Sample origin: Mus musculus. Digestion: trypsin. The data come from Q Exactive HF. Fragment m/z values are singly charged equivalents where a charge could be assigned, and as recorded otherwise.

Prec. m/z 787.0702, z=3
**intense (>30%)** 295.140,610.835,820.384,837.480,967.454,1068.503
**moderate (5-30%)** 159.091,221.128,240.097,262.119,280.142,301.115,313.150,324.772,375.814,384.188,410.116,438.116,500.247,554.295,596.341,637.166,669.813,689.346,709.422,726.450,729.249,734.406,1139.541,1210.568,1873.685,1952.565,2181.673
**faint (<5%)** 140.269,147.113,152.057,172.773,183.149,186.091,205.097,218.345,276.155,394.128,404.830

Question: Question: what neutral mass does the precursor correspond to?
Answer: Neutral mass = 3 × (m/z − 1.00728) = 2358.189 Da.

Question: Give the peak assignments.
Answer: 147.113 [y1]; 183.149 [a2]; 276.155 [y2]; 295.140 [int QPS-H2O]; 301.115 [int NDA]; 313.150 [int QPS]; 384.188 [int PSQA]; 596.341 [b6]; 669.813 [y12²⁺]; 689.346 [y6]; 709.422 [b7]; 820.384 [y7]; 837.480 [b8]; 967.454 [y8]; 1068.503 [y9]; 1139.541 [y10]; 1210.568 [y11]

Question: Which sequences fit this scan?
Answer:
1) LPIGNTIQPSQAATFMNDAIEK (99%)

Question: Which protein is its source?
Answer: U4/U6 small nuclear ribonucleoprotein Prp3 (Prpf3, Q922U1), residues 181 to 202.

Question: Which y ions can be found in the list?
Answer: y1, y2, y6, y7, y8, y9, y10, y11 and y12.